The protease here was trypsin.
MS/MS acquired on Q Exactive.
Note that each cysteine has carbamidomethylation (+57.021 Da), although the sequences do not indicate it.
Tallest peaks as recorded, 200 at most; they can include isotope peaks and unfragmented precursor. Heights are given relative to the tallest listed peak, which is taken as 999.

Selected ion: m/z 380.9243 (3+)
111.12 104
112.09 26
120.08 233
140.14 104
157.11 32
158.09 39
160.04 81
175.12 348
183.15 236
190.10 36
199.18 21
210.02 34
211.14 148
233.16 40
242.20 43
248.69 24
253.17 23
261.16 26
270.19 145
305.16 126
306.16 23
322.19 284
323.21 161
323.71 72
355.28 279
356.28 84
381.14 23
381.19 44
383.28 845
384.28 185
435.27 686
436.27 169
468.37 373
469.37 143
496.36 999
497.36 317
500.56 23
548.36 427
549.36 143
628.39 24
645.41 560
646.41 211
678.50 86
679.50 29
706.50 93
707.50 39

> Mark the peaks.
Imm-R-NH3 112.09
Imm-F 120.08
y1-H2O+ 157.11
y1-NH3+ 158.09
y1+ 175.12
internal LP-CO 183.15
internal LP 211.14
internal IF-CO 233.16
a2+ 242.20
b4++ 248.69
b2-NH3+ 253.17
internal IF 261.16
b2+ 270.19
y2-NH3+ 305.16
y2-NH3+ 13C 306.16
y2+ 322.19
y5++ 323.21
a3+ 355.28
a3+ 13C 356.28
b3+ 383.28
b3+ 13C 384.28
y3+ 435.27
y3+ 13C 436.27
a4+ 468.37
a4+ 13C 469.37
b4+ 496.36
b4+ 13C 497.36
y4+ 548.36
y4+ 13C 549.36
y5+ 645.41
y5+ 13C 646.41
a6+ 678.50
a6+ 13C 679.50
b6+ 706.50
b6+ 13C 707.50

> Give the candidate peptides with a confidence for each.
RLILPLIFR, 0.99

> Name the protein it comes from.
Band 3 anion transport protein (Slc4a1, P04919, Mus musculus), residues 889 to 897.